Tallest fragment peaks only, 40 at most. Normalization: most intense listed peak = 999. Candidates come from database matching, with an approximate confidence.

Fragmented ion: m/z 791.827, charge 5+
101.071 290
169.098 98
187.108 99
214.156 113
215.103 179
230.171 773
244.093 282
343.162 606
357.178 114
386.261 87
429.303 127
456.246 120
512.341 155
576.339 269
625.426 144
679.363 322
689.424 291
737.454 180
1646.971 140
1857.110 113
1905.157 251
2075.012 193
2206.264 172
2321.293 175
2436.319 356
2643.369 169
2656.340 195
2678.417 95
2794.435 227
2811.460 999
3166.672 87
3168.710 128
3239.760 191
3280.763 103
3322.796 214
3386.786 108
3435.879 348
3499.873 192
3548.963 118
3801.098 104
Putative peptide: VDQIIM[Oxidation]AK[TMT6plex]PAGGPK[TMT6plex]PPSGK[TMT6plex]K[TMT6plex]DWDDDQND - probable
Bonds covered: 9 of 27 | Protein: T-complex protein 1 subunit theta (CCT8, P50990) | Taxon: Homo sapiens
Identified fragments: 2811.460 y20; 230.171 tag ion; 343.162 b3; 3435.879 y24-CH4SO; 689.424 int. IM[Oxidation]AK[TMT6plex]; 101.071 immonium Q; 576.339 int. M[Oxidation]AK[TMT6plex]; 2794.435 y20-NH3; 3322.796 y23-CH4SO; 2075.012 y14; 3499.873 y24; 3239.760 y22; 737.454 int. PAGGPK[TMT6plex]; 215.103 b2; 2643.369 y18; 512.341 int. GPK[TMT6plex]; 3168.710 y21; 456.246 b4; 3548.963 y25-CH4SO; 357.178 int. DQI; 3386.786 y23; 187.108 a2

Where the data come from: Sample: Homo sapiens. Recorded for this sample: strain: iPSC line with NKX2-1 GFP and SFTPC tdTomato reporters; material: iPSC-derived alveolar epithelial type 2 cells; genotype: doxycycline-inducible KRAS G12D in AAVS1; extract: whole proteome; tmt mix: doxycycline vs vehicle. The enzyme used for digestion was trypsin. Spectra were acquired on Q Exactive HF-X. Multiply charged fragments may be listed at their singly charged m/z, since the data were charge-deconvoluted.